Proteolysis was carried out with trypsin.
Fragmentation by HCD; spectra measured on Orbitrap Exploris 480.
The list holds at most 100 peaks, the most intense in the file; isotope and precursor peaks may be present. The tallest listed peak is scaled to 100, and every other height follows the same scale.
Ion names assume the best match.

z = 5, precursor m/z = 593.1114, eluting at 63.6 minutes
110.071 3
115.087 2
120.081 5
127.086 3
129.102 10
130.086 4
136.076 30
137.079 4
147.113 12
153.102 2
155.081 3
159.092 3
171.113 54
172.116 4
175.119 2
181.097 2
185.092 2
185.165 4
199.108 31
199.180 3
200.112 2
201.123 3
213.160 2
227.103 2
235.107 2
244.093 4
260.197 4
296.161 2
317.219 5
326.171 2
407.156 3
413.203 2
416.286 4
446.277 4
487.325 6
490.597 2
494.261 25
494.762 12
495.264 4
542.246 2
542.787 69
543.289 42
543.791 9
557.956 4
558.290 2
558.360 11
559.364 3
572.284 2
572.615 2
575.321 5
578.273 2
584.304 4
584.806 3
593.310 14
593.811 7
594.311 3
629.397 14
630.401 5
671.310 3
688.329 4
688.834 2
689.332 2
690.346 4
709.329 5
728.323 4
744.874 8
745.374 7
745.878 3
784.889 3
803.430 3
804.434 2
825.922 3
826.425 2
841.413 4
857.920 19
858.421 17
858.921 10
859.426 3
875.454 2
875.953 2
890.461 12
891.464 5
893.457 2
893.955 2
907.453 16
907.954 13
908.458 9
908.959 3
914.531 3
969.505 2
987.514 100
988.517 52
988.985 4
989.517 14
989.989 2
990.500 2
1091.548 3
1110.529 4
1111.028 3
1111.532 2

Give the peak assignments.
147.113: y1, 260.197: y2, 317.219: y3, 416.286: y4, 487.325: y5, 558.360: y6, 629.397: y7, 914.531: y10, 688.329: b11(2+), 744.874: b12(2+), 857.920: b14(2+), 572.284: b14(3+), 907.453: b15(2+), 988.985: b16(2+), 1110.529: b19(2+), 129.102: y1-H2O, 130.086: y1-NH3, 784.889: b13-NH3(2+), 199.180: a2, 244.093: int. AGD, 326.171: int. PEV, 407.156: int. YAGD, 110.071: immonium H, 136.076: immonium Y, 137.079: immonium Y M+1, 559.364: y6 M+1, 572.615: b14(3+) M+1, 630.401: y7 M+1, 688.834: b11(2+) M+1, 689.332: b11(2+) M+2, 745.374: b12(2+) M+1, 745.878: b12(2+) M+2, 858.421: b14(2+) M+1, 858.921: b14(2+) M+2, 859.426: b14(2+) M+3, 907.954: b15(2+) M+1, 908.458: b15(2+) M+2, 908.959: b15(2+) M+3, 1111.028: b19(2+) M+1, 1111.532: b19(2+) M+2

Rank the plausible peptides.
ILQM[+15.9949]HANHREEIPEVYAGDIAAAVGLK
Estimated confidence: 99%
Alternative assignments: none close
Further peaks fit a co-eluting peptide: TPPSIDEWLK, charge 2, m/z 593.31; its peaks: 199.108: b2, 296.161: b3, 446.277: y3, 575.321: y4, 690.346: y5, 803.430: y6, 890.461: y7, 987.514: y8